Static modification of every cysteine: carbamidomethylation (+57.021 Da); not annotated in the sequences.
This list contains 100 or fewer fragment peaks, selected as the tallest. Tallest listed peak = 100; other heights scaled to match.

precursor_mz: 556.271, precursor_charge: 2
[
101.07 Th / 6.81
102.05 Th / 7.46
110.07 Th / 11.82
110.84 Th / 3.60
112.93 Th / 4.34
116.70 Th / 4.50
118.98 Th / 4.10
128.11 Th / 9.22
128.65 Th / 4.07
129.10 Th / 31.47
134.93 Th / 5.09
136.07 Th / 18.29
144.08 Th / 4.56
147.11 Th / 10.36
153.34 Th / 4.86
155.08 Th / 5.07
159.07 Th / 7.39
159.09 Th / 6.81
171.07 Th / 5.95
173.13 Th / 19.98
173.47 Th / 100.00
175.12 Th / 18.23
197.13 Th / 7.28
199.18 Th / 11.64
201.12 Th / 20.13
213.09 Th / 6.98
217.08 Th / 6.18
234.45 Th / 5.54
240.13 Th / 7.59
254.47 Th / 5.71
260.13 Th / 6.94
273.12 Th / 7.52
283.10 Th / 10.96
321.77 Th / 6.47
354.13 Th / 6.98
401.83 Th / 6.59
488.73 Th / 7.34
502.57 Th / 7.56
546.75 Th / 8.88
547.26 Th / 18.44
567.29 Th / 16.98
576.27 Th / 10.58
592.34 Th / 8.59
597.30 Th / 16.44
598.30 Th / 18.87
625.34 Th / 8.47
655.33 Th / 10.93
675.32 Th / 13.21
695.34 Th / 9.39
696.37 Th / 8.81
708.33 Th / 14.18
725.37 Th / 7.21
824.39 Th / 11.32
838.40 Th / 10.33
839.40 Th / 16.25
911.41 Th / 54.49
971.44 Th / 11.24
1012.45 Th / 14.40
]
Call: VTSEQSGTFR (0.99)
Mods: none; Chemical formula: C46H74N14O18; Intensity explained: 29%; Bonds covered: 6 of 9; Measured neutral mass: 1110.527 Da
Peak annotations: 175.12 -> y1, 567.29 -> y5, 695.34 -> y6, 824.39 -> y7, 911.41 -> y8, 1012.45 -> y9, 201.12 -> b2, 173.13 -> a2, 547.26 -> prec-H2O++, 273.12 -> internal-QSG, 101.07 -> immonium Q, 102.05 -> immonium E

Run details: Material from Labeo rohita was analysed. Sample details: material: intestine tissue; treatment: vehicle (PBS injection); time: 48 hours post infection. For digestion, trypsin was used. Run on Orbitrap Fusion, fragmented with HCD.